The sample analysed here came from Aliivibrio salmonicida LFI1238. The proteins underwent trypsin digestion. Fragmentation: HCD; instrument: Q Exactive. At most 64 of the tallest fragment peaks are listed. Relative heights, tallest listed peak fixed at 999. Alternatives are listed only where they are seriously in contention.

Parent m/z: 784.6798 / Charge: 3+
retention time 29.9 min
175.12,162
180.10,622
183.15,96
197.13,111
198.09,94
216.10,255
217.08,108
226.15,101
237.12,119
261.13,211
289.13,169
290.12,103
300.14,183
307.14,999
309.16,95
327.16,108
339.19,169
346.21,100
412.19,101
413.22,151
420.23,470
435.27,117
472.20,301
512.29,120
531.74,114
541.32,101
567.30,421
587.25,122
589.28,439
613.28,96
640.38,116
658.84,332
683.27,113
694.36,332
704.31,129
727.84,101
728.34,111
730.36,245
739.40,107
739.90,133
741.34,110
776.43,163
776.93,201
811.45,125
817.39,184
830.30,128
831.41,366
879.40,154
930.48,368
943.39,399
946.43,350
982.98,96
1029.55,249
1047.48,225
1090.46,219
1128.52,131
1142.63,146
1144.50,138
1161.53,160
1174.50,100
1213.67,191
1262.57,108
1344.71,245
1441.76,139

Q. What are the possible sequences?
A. IM[+15.9949]NTHQSDFTNTDTYFLC[+57.0215]K
Confidence in the match: 0.99

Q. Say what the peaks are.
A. 307.14 = y2 | 420.23 = y3 | 567.30 = y4 | 730.36 = y5 | 831.41 = y6 | 946.43 = y7 | 1047.48 = y8 | 1161.53 = y9 | 1262.57 = y10 | 261.13 = b2 | 613.28 = b5 | 741.34 = b6 | 943.39 = b8 | 472.20 = b8(2+) | 1090.46 = b9 | 289.13 = y2-H2O | 290.12 = y2-NH3 | 1144.50 = y9-NH3 | 197.13 = b2-CH4SO | 587.25 = b10-H2O(2+) | 198.09 = internal-NT-H2O | 216.10 = internal-NT | 217.08 = internal-TD | 412.19 = internal-TYF
Probably co-isolated: KPMALVILDGYGHR [z=2] - 175.12 = y1 | 226.15 = b2 | 541.32 = b5 | 589.28 = y5 | 640.38 = b6 | 704.31 = y6 | 817.39 = y7 | 930.48 = y8 | 1029.55 = y9 | 1142.63 = y10 | 1213.67 = y11 | 1344.71 = y12 | 1441.76 = y13